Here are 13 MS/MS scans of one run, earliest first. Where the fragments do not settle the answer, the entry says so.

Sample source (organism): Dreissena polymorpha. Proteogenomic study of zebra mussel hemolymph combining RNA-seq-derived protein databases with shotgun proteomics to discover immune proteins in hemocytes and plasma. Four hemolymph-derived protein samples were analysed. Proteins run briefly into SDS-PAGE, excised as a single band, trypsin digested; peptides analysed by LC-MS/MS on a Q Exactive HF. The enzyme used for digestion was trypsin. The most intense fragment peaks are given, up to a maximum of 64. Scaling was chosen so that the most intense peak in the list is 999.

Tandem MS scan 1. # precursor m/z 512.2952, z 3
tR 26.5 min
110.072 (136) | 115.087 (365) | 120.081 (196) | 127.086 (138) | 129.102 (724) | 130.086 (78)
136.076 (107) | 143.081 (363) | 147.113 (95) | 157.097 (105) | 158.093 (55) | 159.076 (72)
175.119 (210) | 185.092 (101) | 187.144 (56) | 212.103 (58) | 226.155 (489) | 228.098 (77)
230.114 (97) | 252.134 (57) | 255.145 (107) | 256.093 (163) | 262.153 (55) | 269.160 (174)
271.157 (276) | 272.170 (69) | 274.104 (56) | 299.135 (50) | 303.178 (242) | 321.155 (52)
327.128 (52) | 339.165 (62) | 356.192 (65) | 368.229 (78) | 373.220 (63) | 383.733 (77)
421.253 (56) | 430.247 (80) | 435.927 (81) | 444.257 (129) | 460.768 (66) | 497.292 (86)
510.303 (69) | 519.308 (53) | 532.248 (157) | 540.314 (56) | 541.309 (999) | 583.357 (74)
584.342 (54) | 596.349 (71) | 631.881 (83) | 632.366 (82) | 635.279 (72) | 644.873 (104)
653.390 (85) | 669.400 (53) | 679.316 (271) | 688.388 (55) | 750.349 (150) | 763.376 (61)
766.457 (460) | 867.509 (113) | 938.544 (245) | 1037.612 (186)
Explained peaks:
a2: 115.09
b2: 143.08
SP-CO internal: 157.10
y1-NH3: 158.09
AS internal: 159.08
y1: 175.12
SP internal: 185.09
b3-H2O: 212.10
PK internal: 226.16
b3: 230.11
y2-NH3: 255.15
y5-H2O^2: 262.15
PK(carb) internal: 269.16
y5^2: 271.16
y2: 272.17
y3-NH3: 356.19
PK(carb)V internal: 368.23
y3: 373.22
y7^2: 383.73
y12^3: 435.93
y4: 444.26
y9-H2O^2: 460.77
y10-H2O^2: 510.30
y10^2: 519.31
PK(carb)VAT internal: 540.31
y5: 541.31
y11-NH3^2: 596.35
y12-NH3^2: 644.87
y12^2: 653.39
y6: 669.40
y13-NH3^2: 688.39
y7: 766.46
y8: 867.51
y9: 938.54
y10: 1037.61
Proposed peptide: AASPK(carb)VATPKPATPR [80%]; else none of these [20%]

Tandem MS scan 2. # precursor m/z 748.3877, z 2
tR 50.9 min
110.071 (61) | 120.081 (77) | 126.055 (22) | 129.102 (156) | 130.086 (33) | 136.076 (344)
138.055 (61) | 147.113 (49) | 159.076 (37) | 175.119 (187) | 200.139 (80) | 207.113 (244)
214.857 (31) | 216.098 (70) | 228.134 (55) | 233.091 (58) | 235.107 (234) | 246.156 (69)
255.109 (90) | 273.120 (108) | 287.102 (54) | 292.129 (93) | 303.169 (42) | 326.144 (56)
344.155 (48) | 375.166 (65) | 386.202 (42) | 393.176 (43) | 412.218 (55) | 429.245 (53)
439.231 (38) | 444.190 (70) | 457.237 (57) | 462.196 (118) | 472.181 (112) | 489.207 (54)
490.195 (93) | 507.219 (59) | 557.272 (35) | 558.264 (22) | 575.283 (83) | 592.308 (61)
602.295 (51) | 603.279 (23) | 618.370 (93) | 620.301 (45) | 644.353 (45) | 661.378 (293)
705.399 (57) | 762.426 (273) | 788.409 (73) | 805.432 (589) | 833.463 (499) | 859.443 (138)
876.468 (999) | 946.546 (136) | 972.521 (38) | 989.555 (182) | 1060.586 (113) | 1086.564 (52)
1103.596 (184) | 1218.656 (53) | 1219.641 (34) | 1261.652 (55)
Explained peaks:
imm. F: 120.08
imm. Y: 136.08
GT internal: 159.08
y1: 175.12
NI-CO internal: 200.14
a2: 207.11
TN internal: 216.10
NI internal: 228.13
b2: 235.11
y2: 246.16
GTN-H2O internal: 255.11
GTN internal: 273.12
b3: 292.13
AGTN internal: 344.16
b4-H2O: 375.17
GTNI internal: 386.20
b4: 393.18
b5-H2O: 489.21
b5-NH3: 490.20
b5: 507.22
a6: 592.31
b6-H2O: 602.30
b6-NH3: 603.28
b6: 620.30
y5-NH3: 644.35
y5: 661.38
y7-NH3: 788.41
y7: 805.43
y8-NH3: 859.44
y8: 876.47
y9-NH3: 972.52
y9: 989.56
y10-NH3: 1086.56
y10: 1103.60
Proposed peptide: YAGTNIAGSPFK(carb)AR [85%]; else none of these [15%]

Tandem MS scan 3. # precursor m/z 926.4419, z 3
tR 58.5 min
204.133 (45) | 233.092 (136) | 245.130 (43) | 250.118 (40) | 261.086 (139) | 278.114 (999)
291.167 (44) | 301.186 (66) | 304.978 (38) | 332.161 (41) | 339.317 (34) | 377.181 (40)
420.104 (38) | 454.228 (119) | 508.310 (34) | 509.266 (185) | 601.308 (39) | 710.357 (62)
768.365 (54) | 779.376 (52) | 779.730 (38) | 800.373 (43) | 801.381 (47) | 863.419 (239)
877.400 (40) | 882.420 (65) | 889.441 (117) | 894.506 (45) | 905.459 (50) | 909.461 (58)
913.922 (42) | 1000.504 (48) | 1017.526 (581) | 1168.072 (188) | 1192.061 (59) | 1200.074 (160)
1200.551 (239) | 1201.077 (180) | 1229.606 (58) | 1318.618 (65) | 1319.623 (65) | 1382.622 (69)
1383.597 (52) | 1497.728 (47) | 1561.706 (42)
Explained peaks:
y2: 204.13
a2: 250.12
b2-NH3: 261.09
b2: 278.11
b3: 377.18
y9^2: 509.27
y6: 601.31
b7: 779.38
y16^2: 913.92
y9-NH3: 1000.50
y9: 1017.53
y22-CH4SO^2: 1168.07
y22^2: 1200.07
y11: 1229.61
y14-CH4SO: 1497.73
y14: 1561.71
Proposed peptide: YNVPTGFGIHQAM(ox)NPDPYRGPWGGK with an M+2 precursor [90%]

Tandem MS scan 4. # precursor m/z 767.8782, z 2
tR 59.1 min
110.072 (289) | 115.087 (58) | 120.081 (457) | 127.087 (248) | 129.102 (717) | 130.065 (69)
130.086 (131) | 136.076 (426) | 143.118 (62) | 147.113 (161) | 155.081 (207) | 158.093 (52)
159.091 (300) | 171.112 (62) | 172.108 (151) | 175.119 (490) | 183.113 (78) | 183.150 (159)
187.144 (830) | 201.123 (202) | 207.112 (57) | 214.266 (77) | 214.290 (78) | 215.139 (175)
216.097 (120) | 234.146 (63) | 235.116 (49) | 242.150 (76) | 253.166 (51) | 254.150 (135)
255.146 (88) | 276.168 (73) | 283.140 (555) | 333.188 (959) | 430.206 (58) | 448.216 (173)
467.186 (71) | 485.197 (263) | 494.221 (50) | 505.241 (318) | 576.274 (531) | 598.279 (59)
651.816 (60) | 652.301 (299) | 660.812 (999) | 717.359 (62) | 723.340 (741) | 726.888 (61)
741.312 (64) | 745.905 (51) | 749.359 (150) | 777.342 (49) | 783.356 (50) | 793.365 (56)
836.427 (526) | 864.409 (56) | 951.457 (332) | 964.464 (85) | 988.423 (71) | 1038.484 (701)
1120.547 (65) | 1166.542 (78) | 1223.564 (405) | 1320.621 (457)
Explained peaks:
imm. F: 120.08
PG-CO internal: 127.09
PG internal: 155.08
y1-NH3: 158.09
y1: 175.12
a2: 187.14
b2: 215.14
QS internal: 216.10
y2: 276.17
PGQ internal: 283.14
y3: 333.19
y4-H2O: 430.21
y4: 448.22
PGQSD internal: 485.20
y5: 505.24
y6: 576.27
y13-NH3^2: 652.30
y13^2: 660.81
y14^2: 717.36
y7: 723.34
y8: 836.43
y9: 951.46
y10: 1038.48
y11: 1166.54
y12: 1223.56
y13: 1320.62
Proposed peptide: TLPGQSDLFAGN(deam)GTR [99%]

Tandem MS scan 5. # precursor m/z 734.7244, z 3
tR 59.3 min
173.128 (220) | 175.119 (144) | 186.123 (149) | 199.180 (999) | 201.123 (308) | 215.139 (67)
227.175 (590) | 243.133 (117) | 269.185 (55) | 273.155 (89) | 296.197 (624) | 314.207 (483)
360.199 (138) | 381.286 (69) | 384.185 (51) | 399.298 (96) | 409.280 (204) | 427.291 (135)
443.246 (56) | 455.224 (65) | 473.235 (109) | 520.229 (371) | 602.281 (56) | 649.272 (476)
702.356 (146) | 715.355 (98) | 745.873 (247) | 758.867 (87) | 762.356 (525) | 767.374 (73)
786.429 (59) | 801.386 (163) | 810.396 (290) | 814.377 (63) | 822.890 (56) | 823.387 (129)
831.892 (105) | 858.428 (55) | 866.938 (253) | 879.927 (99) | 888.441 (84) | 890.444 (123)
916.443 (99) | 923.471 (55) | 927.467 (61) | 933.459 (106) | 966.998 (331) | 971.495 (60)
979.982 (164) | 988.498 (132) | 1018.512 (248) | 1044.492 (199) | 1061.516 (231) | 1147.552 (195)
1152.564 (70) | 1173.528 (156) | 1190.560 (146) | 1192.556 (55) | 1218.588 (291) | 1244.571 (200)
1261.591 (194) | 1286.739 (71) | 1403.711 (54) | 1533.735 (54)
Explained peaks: nothing assigned
Proposed peptide: unassigned

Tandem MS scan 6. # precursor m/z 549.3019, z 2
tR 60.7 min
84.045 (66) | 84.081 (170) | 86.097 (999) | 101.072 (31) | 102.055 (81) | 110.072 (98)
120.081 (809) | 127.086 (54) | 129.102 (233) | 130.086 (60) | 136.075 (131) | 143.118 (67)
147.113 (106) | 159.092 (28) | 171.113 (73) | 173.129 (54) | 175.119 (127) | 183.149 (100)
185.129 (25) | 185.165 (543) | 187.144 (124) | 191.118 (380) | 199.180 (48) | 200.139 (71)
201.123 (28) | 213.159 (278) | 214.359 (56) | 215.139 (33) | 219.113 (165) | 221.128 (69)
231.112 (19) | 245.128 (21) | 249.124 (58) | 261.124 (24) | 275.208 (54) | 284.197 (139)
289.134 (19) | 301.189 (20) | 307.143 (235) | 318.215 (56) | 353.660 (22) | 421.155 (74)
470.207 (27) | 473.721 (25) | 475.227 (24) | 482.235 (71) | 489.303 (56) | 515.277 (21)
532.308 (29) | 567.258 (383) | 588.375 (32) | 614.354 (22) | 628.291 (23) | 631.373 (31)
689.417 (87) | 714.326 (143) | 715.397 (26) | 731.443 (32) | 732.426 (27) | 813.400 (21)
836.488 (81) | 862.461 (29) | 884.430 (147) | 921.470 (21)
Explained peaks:
imm. K-NH3: 84.08
imm. F: 120.08
y1-H2O: 129.10
y1-NH3: 130.09
y1: 147.11
a2: 191.12
b2: 219.11
y2-NH3: 301.19
y2: 318.22
y4-NH3: 515.28
y4: 532.31
y5-NH3: 614.35
y5: 631.37
y6-NH3: 715.40
y6: 732.43
y7-NH3: 862.46
Proposed peptide: AFFTVDVK(carb)K [75%]; else none of these [25%]

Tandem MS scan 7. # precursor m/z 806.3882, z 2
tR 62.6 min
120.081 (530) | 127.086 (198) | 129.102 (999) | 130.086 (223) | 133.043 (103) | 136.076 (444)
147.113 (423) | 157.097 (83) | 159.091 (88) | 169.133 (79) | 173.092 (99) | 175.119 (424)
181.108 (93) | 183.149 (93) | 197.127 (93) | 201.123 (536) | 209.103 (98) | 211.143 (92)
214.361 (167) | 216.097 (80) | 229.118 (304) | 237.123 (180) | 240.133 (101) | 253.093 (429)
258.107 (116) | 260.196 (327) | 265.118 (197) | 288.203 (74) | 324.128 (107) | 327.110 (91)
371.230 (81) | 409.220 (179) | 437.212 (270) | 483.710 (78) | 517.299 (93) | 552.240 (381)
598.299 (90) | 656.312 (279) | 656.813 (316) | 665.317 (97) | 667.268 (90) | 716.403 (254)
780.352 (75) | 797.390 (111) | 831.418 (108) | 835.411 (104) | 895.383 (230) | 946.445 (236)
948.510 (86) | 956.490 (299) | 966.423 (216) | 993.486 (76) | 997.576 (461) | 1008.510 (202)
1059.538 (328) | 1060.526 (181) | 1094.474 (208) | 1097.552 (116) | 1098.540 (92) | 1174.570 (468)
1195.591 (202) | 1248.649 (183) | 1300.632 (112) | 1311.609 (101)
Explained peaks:
y1-H2O: 129.10
y1-NH3: 130.09
y1: 147.11
AH-CO internal: 181.11
a2: 201.12
AH internal: 209.10
b2: 229.12
HD internal: 253.09
QE internal: 258.11
y2: 260.20
AHD internal: 324.13
y3-H2O: 371.23
a4: 409.22
b4: 437.21
b9^2: 483.71
y4: 517.30
b5: 552.24
y11^2: 656.31
y11^2 13C: 656.81
b6: 665.32
y6: 716.40
b7: 780.35
y7: 831.42
b8: 895.38
y8: 946.45
b9: 966.42
y9: 1059.54
b10: 1094.47
y10: 1174.57
y11: 1311.61
Proposed peptide: DLAHDLDDAQQELK with an M+1 precursor [99%]

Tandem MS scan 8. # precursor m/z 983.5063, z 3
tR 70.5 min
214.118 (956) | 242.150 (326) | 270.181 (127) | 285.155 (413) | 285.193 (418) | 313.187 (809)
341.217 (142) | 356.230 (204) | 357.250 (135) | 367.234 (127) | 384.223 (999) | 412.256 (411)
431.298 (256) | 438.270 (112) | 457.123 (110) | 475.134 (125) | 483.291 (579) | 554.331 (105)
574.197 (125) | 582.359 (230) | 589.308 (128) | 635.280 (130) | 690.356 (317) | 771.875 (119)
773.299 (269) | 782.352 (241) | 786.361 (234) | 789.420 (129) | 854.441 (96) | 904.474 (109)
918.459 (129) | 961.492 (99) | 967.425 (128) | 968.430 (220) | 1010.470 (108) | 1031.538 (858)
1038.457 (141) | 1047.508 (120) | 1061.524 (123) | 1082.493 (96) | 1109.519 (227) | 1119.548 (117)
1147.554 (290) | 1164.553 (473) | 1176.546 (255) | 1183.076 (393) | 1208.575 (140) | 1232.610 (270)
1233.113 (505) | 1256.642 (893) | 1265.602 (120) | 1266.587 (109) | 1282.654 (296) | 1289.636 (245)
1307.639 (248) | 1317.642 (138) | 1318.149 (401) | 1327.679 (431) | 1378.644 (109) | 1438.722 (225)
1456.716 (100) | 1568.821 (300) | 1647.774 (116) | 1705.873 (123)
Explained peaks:
b3: 214.12
LQ internal: 242.15
VAV internal: 270.18
a4: 285.19
b4: 313.19
AVAV internal: 341.22
a5: 356.23
y3-NH3: 357.25
b5: 384.22
y4: 431.30
b6: 483.29
b7: 582.36
y9: 1031.54
y18^2: 1061.52
y20^2: 1147.55
y21^2: 1183.08
y22^2: 1232.61
y22^2 13C: 1233.11
y11: 1256.64
y24^2: 1317.64
y24^2 13C: 1318.15
y12: 1327.68
y13-NH3: 1438.72
y14: 1568.82
y15: 1705.87
Proposed peptide: AAAVAVVAGDEWTHLQAPQPGMWEGKVK with an M+2 precursor [90%]

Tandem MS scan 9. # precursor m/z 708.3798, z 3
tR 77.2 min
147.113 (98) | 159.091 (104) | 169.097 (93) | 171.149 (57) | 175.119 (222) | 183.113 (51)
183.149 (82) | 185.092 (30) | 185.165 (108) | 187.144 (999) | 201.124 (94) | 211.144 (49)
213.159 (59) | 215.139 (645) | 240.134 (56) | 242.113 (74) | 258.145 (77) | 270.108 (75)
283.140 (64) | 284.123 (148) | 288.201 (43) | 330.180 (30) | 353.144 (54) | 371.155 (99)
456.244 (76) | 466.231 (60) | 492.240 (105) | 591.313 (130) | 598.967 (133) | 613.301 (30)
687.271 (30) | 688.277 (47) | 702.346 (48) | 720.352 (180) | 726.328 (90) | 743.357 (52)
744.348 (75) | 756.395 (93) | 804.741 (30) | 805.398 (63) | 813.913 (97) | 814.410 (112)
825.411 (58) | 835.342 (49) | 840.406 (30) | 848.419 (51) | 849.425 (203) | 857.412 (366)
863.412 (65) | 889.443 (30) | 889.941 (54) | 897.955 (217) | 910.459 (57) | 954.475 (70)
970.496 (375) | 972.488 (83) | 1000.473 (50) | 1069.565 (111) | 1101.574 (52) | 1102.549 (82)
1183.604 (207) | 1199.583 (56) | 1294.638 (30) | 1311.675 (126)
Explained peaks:
PA internal: 169.10
y1: 175.12
SL-H2O internal: 183.11
LP-CO internal: 183.15
VL-CO internal: 185.17
a2: 187.14
SL internal: 201.12
LP internal: 211.14
VL internal: 213.16
b2: 215.14
PAD internal: 284.12
PADS internal: 371.16
y4: 492.24
y5: 591.31
y16^3: 598.97
y6-H2O: 702.35
y6: 720.35
y13^2: 756.40
y14-NH3^2: 805.40
y14^2: 813.91
y14^2 13C: 814.41
y15^2: 849.43
y7: 857.41
y16-NH3^2: 889.44
y16-NH3^2 13C: 889.94
y16^2: 897.96
y8: 970.50
y9: 1069.57
y10: 1183.60
y11-NH3: 1294.64
y11: 1311.68
Proposed peptide: TILPADSLQNVLHEVSTER with an M+1 precursor [99%]

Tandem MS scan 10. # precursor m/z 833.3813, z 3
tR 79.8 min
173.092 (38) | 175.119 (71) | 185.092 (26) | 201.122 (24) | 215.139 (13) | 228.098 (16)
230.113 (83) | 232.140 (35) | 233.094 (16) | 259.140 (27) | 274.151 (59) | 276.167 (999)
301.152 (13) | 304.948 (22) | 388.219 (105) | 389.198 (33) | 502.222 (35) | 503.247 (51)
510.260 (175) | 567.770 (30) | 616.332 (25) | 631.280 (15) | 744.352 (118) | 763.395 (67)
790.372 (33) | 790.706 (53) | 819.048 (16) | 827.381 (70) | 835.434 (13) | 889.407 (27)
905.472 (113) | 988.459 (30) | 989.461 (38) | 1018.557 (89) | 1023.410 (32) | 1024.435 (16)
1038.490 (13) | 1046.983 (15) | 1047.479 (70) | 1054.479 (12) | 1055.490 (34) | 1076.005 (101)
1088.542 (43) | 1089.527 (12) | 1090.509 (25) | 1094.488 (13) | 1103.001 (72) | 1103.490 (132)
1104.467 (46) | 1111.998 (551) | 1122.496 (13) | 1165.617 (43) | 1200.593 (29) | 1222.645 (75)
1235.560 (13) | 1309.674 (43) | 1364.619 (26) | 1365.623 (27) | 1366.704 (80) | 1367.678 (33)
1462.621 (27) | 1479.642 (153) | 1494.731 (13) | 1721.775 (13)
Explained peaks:
y1: 175.12
a2: 233.09
y2-NH3: 259.14
y4^2: 274.15
y2: 276.17
y6^2: 389.20
TERD internal: 502.22
y8^2: 510.26
y9^2: 567.77
y19^3: 790.37
y19^3 13C: 790.71
p-H2O^3: 827.38
y7-NH3: 889.41
y16-H2O^2: 989.46
b8: 1023.41
y17-NH3^2: 1046.98
b17^2: 1054.48
y17^2: 1055.49
a9: 1094.49
b18-H2O^2: 1103.00
b18-NH3^2: 1103.49
b9-H2O: 1104.47
b18^2: 1112.00
b9: 1122.50
b10: 1235.56
b11: 1364.62
b11 13C: 1365.62
b12-NH3: 1462.62
b12: 1479.64
b14: 1721.78
Proposed peptide: EMQNQLQEVLEDLETERDTR and a sodium ion in place of a proton (+21.982 Da), position not fixed by the fragments [90%]

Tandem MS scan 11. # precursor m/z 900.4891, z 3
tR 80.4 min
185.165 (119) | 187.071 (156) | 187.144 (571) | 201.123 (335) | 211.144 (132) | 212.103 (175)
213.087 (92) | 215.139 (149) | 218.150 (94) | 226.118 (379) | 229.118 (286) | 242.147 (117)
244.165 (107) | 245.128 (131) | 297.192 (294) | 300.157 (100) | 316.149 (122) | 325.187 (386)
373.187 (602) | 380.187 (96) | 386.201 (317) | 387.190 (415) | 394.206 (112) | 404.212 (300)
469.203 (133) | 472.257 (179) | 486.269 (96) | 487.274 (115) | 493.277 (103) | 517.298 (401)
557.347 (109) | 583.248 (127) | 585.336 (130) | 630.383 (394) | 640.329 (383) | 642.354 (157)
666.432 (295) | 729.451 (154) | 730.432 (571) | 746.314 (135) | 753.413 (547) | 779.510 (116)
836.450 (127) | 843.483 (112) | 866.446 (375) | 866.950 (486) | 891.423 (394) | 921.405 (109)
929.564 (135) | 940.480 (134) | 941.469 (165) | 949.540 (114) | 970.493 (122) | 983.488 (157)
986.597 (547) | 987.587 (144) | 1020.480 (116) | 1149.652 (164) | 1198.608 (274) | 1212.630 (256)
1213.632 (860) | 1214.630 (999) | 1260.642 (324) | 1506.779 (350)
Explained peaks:
a2: 187.14
PGG internal: 212.10
b2: 215.14
SVE internal: 316.15
LPGG internal: 325.19
y3-H2O: 386.20
y3-NH3: 387.19
y3: 404.21
PQGGE internal: 469.20
y4: 517.30
PQGGEN internal: 583.25
y5: 630.38
y6: 729.45
b9-H2O: 836.45
y16^2: 866.45
y16^2 13C: 866.95
y8: 929.56
b10-H2O: 949.54
y9: 986.60
y10: 1149.65
y14: 1506.78
Proposed peptide: TLPGGISVEIPQGGENYGSLVLIQEK with an M+1 precursor [90%]

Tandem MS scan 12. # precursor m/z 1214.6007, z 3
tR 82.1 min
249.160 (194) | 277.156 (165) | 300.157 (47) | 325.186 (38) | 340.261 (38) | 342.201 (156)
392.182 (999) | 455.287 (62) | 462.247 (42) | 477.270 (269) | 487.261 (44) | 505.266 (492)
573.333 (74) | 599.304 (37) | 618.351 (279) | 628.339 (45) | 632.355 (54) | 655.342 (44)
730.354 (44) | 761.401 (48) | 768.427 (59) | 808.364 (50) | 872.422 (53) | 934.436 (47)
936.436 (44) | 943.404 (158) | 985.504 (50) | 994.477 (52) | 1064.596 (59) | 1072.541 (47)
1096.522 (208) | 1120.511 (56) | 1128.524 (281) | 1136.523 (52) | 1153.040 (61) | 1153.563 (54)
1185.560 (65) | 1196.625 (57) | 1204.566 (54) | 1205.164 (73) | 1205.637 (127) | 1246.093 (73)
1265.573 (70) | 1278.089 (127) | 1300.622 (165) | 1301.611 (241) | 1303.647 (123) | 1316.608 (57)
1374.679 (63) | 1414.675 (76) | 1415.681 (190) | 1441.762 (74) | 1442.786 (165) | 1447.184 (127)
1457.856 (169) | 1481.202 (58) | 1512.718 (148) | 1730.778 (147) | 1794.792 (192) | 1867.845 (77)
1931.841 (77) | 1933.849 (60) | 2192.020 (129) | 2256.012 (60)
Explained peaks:
a2: 249.16
b2: 277.16
LGE internal: 300.16
IPN internal: 325.19
III internal: 340.26
DII internal: 342.20
b3: 392.18
DIII internal: 455.29
PNLH internal: 462.25
a4: 477.27
b4-H2O: 487.26
b4: 505.27
b5: 618.35
PNLHGI internal: 632.36
y6: 808.36
y7-CH4SO: 872.42
y8-CH4SO: 985.50
y9-CH4SO: 1072.54
y19-CH4SO^2: 1096.52
y19^2: 1128.52
y9: 1136.52
y22-CH4SO^2: 1246.09
y10: 1265.57
y22^2: 1278.09
y11-CH4SO: 1316.61
y25-NH3^2: 1447.18
y15-CH4SO: 1730.78
y15: 1794.79
y16-CH4SO: 1867.85
y16: 1931.84
y19-CH4SO: 2192.02
y19: 2256.01
Proposed peptide: LYDIIIQNLGEIPNLHGIEDDESLQQEM(ox)QTR with an M+1 precursor [50%]; else LYDIIIQN(deam)LGEIPNLHGIEDDESLQQEM(ox)QTR [30%]; else LYDIIIQ(deam)NLGEIPNLHGIEDDESLQQEM(ox)QTR [10%]
The 1 Da shift has two readings: isotope or deamidation.

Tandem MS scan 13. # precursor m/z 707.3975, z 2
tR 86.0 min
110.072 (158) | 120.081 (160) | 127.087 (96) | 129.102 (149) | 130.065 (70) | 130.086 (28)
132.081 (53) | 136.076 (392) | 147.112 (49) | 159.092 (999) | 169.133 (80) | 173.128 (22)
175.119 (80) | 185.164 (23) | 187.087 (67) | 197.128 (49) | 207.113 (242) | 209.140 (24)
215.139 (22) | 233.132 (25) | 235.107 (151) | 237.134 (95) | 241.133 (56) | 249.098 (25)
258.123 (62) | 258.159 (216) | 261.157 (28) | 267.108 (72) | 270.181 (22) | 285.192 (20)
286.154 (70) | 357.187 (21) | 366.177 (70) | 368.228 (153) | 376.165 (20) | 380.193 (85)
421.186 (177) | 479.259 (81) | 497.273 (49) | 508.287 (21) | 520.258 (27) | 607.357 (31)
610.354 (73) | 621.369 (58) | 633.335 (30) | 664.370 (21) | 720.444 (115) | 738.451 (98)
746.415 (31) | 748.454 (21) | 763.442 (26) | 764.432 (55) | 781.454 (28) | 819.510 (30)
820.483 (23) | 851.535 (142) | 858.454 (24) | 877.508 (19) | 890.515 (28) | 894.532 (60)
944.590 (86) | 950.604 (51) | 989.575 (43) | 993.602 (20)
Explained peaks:
imm. H: 110.07
imm. Y: 136.08
imm. W: 159.09
a2: 207.11
HV-CO internal: 209.14
b2: 235.11
HV internal: 237.13
EH-H2O internal: 249.10
AW internal: 258.12
WV-CO internal: 258.16
EH internal: 267.11
LK(carb) internal: 285.19
WV internal: 286.15
EHV internal: 366.18
y3: 368.23
LEH internal: 380.19
b3: 421.19
y4-H2O: 479.26
y4: 497.27
b4: 520.26
y5: 610.35
b5: 633.34
y6-H2O: 763.44
y6-NH3: 764.43
y6: 781.45
y7-NH3: 877.51
y7: 894.53
y8: 993.60
Proposed peptide: YAWVLK(carb)LEHVL [90%]